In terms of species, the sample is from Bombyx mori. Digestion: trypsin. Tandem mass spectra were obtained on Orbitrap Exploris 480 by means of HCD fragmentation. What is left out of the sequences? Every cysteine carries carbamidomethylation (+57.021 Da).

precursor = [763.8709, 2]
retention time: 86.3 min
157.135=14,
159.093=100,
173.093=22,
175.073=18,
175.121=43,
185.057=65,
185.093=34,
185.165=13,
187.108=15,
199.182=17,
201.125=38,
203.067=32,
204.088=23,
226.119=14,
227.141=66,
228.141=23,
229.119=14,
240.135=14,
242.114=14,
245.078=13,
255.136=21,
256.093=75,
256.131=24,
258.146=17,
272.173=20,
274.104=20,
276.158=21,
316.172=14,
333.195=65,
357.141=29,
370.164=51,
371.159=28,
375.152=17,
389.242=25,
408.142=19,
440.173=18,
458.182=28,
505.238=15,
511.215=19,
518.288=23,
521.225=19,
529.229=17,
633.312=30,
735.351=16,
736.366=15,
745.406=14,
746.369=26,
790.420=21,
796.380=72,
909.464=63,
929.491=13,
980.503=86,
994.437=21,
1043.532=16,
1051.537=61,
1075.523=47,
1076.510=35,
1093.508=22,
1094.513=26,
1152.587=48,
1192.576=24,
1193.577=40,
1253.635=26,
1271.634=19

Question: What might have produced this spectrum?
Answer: DSATTAAIYDELEK 99%

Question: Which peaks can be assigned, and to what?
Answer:
* 173.093 = internal-AT
* 175.073 = a2
* 185.057 = b2-H2O
* 203.067 = b2
* 245.078 = internal-DE
* 256.093 = b3-H2O
* 258.146 = y2-H2O
* 274.104 = b3
* 276.158 = y2
* 357.141 = b4-H2O
* 375.152 = b4
* 389.242 = y3
* 408.142 = internal-YDE
* 518.288 = y4
* 521.225 = internal-IYDE
* 529.229 = b6-H2O
* 633.312 = y5
* 796.380 = y6
* 909.464 = y7
* 980.503 = y8
* 1051.537 = y9
* 1152.587 = y10
* 1253.635 = y11